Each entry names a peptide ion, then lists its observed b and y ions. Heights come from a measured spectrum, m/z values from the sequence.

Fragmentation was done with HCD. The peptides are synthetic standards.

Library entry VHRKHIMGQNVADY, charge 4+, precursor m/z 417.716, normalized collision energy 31
(182.081 67) (y1)
(237.135 8) (b2)
(297.108 20) (y2)
(320.517 2) (b8^3+)
(329.698 1) (b5^2+)
(363.203 8) (b9^3+)
(368.145 1) (y3)
(393.236 3) (b3)
(401.217 5) (b10^3+)
(434.240 1) (b11^3+)
(451.761 11) (b7^2+)
(480.271 9) (b8^2+)
(521.331 5) (b4)
(544.301 45) (b9^2+)
(601.322 100) (b10^2+)
(650.856 11) (b11^2+)
(658.390 3) (b5)
(686.375 1) (b12^2+)
(771.474 3) (b6)
(902.514 1) (b7)
(959.536 1) (b8)

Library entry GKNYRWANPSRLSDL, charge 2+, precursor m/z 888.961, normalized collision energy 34
(186.124 11) (b2)
(300.167 6) (b3)
(619.331 8) (b5)
(665.842 13) (b11^2+)
(765.900 4) (b13^2+)
(787.431 30) (y7)
(823.413 100) (b14^2+)
(876.448 6) (b7)
(901.474 6) (y8)
(972.511 11) (y9)
(990.490 19) (b8)
(1158.590 18) (y10)

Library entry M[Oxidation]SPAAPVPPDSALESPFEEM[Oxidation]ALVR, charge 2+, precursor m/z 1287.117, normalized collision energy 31
(175.119 5) (y1)
(235.075 13) (b2)
(274.187 2) (y2)
(332.127 4) (b3)
(387.271 2) (y3)
(403.165 27) (b4)
(458.309 2) (y4)
(474.202 51) (b5)
(571.254 6) (b6)
(605.344 3) (y5)
(670.323 29) (b7)
(734.387 4) (y6)
(767.376 2) (b8)
(863.429 1) (y7)
(903.933 2) (y16^2+)
(952.459 100) (y17^2+)
(1050.520 5) (y19^2+)
(1066.487 1) (b11)
(1086.038 5) (y20^2+)
(1107.550 10) (y9)
(1137.525 1) (b12)
(1170.083 3) (y22^2+)
(1194.582 10) (y10)
(1323.625 4) (y11)
(1379.651 1) (b14)
(1436.709 4) (y12)
(1507.746 2) (y13)
(1594.778 5) (y14)
(1709.805 2) (y15)
(1710.804 2) (b17)
(1806.858 3) (y16)
(1903.911 23) (y17)

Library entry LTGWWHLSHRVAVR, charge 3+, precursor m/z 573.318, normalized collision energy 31
(175.119 9) (y1)
(215.139 11) (b2)
(272.160 1) (b3)
(274.187 1) (y2)
(300.701 1) (y5^2+)
(345.224 1) (y3)
(369.230 2) (y6^2+)
(412.746 12) (y7^2+)
(444.293 1) (y4)
(458.240 3) (b4)
(469.288 17) (y8^2+)
(537.818 47) (y9^2+)
(630.857 73) (y10^2+)
(637.831 1) (b10^2+)
(644.319 1) (b5)
(687.365 1) (b11^2+)
(722.883 2) (b12^2+)
(723.897 15) (y11^2+)
(752.408 100) (y12^2+)
(772.418 2) (b13^2+)
(802.931 40) (y13^2+)
(894.462 1) (b7)

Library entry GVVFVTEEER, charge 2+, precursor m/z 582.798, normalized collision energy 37
(157.097 44) (b2)
(175.119 28) (y1)
(256.166 50) (b3)
(304.162 36) (y2)
(332.151 1) (y5^2+)
(381.685 1) (y6^2+)
(403.234 9) (b4)
(433.204 18) (y3)
(502.302 1) (b5)
(562.247 16) (y4)
(663.294 100) (y5)
(762.363 87) (y6)
(909.431 96) (y7)
(990.478 1) (b9)
(1008.500 22) (y8)

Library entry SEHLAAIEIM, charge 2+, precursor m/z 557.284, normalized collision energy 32
(150.058 70) (y1)
(263.142 40) (y2)
(354.141 25) (b3)
(467.225 32) (b4)
(538.262 41) (b5)
(609.299 85) (b6)
(722.383 53) (b7)
(851.426 100) (b8)

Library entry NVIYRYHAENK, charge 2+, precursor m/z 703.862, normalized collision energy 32
(147.113 45) (y1)
(214.119 84) (b2)
(261.156 100) (y2)
(327.203 28) (b3)
(461.235 41) (y4)
(573.788 47) (b9^2+)
(597.307 31) (y9^2+)
(598.294 29) (y5)
(630.810 28) (b10^2+)
(946.489 48) (b7)
(1080.522 32) (y8)
(1146.569 43) (b9)
(1193.606 33) (y9)

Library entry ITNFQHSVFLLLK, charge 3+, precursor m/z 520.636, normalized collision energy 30
(147.113 12) (y1)
(187.144 19) (y3^2+)
(215.139 12) (b2)
(260.197 12) (y2)
(317.220 1) (y5^2+)
(329.182 1) (b3)
(373.281 5) (y3)
(478.800 6) (y8^2+)
(486.365 3) (y4)
(537.772 5) (b9^2+)
(594.314 2) (b10^2+)
(616.364 15) (y10^2+)
(633.433 6) (y5)
(673.385 52) (y11^2+)
(723.909 100) (y12^2+)
(732.502 4) (y6)
(819.534 14) (y7)
(956.593 19) (y8)
(1074.537 7) (b9)
(1084.651 6) (y9)
(1187.621 7) (b10)
(1231.720 2) (y10)
(1300.705 2) (b11)